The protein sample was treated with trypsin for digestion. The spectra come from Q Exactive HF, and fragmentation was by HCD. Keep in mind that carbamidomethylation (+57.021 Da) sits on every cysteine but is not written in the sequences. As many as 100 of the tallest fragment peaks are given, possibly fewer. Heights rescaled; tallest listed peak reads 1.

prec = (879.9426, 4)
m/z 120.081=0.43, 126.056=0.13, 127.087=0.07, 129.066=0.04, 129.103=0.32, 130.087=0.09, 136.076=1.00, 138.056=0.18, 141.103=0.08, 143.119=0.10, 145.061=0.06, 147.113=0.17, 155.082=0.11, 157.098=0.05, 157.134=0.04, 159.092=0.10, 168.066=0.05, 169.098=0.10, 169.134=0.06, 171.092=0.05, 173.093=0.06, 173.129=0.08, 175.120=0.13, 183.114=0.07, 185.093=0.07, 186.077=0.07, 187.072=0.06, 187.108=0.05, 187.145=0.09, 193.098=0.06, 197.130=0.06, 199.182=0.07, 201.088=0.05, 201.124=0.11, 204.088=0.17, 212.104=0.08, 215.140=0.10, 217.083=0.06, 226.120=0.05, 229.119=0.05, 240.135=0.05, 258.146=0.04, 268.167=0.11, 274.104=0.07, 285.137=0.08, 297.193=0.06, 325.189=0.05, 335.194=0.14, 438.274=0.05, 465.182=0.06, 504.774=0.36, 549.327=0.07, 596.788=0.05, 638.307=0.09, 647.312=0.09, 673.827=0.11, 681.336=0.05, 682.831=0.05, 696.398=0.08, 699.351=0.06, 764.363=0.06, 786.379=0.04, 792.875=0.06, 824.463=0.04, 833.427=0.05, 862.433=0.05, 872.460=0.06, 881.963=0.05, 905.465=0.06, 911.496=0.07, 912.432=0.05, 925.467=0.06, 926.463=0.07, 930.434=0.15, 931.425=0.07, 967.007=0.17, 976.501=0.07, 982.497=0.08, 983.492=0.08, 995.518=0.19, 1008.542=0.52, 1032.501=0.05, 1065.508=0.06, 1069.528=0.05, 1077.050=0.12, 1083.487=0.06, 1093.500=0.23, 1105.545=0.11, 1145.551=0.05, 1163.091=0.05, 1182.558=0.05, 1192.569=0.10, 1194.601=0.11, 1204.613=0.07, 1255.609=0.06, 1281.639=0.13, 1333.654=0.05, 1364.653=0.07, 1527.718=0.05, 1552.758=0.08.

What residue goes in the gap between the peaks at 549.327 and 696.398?
A residue mass of 147.068, that of phenylalanine (F), matches the observed gap of 147.071.

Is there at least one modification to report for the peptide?
Yes; deamidation on N20.

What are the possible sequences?
FHVDSISSGYVTAYGPGLIN(+0.98)GVSGEPSQFTISTK, probability 95%

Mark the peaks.
imm. Y at 136.076; y(9) at 1008.542; imm. F at 120.081; y(9)++ at 504.774; y(1)-H2O at 129.103; b(10) at 1093.500; y(20)++ at 995.518; y(19)++ at 967.007; y(1) at 147.113; b(9) at 930.434; y(3) at 335.194; y(12) at 1281.639; y(21)++ at 1077.050; b(13)-H2O++ at 673.827; int(PGL) at 268.167; int(GP) at 155.082; int(SI) at 201.124; y(11) at 1194.601; b(11) at 1192.569; int(TI) at 215.140; int(VS-H2O) at 169.098; int(TI-CO) at 187.145; b(12)-H2O++ at 638.307; y(1)-NH3 at 130.087; b(12)++ at 647.312; b(2) at 285.137; y(15) at 1552.758; y(6) at 696.398; int(SI-CO) at 173.129; int(GPG) at 212.104; int(PS) at 185.093; int(SGE) at 274.104; int(SI-H2O) at 183.114; y(8) at 911.496; b(18)++ at 926.463; b(13) at 1364.653; int(GP-CO) at 127.087; y(5) at 549.327; b(6) at 699.351; int(TA) at 173.093; int(GE) at 187.072; int(TI-H2O) at 197.130; int(SG) at 145.061; a(10) at 1065.508; b(15)++ at 792.875; b(14)++ at 764.363; b(13)++ at 682.831; int(GPGL) at 325.189; int(GV) at 157.098; y(16)++ at 833.427; b(14) at 1527.718; b(9)-H2O at 912.432; b(6)-H2O at 681.336; b(11)++ at 596.788; int(VS) at 187.108; y(23)++ at 1163.091; int(IN(+0.98)) at 229.119; y(7) at 824.463; b(7) at 786.379

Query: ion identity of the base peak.
m/z 136.076, ion imm. Y, the immonium ion of tyrosine.

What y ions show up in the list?
y1, y3, y5, y6, y7, y8, y9, y11, y12, y15, y16, y19, y20, y21 and y23.

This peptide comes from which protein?
Filamin-A (A0A8R2R4G3), residues 135 to 168 (other genes whose proteins hold it: 4).